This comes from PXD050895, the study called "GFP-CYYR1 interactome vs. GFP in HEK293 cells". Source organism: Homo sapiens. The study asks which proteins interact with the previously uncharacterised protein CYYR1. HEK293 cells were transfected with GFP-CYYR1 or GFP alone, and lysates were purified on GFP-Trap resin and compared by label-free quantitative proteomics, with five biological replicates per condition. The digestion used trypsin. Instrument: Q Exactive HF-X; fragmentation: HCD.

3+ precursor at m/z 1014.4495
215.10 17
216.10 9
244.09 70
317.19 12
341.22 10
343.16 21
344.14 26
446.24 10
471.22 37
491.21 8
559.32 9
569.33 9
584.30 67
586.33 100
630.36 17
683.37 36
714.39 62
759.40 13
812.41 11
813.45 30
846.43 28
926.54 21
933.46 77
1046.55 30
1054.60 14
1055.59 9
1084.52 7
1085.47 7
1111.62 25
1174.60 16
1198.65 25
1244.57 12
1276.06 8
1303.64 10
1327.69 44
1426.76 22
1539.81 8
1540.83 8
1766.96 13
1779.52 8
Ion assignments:
317.19 → y3
446.24 → y4
559.32 → y5
630.36 → y6
759.40 → y7
846.43 → y8
933.46 → y9
1046.55 → y10
1174.60 → y11
1303.64 → y12
1276.06 → y23^2
215.10 → b2
344.14 → b3
491.21 → b4
Match: VDEFPLCGHM(ox)VSDEYEQLSSEALEAAR (firm, 99%)
Modified residues: oxidation on M10 | Formula: C129H197N33O48S2 | Calculated mass: 3040.3430 Da | Precursor mass error: -5.4 ppm | Explained intensity: 29% | Protein match: Large ribosomal subunit protein uL16 (RPL10, P27635) | Location: 43-69 | Species: Homo sapiens | Residues the ladder does not order: V1-D2, P5-Y15, A25-R27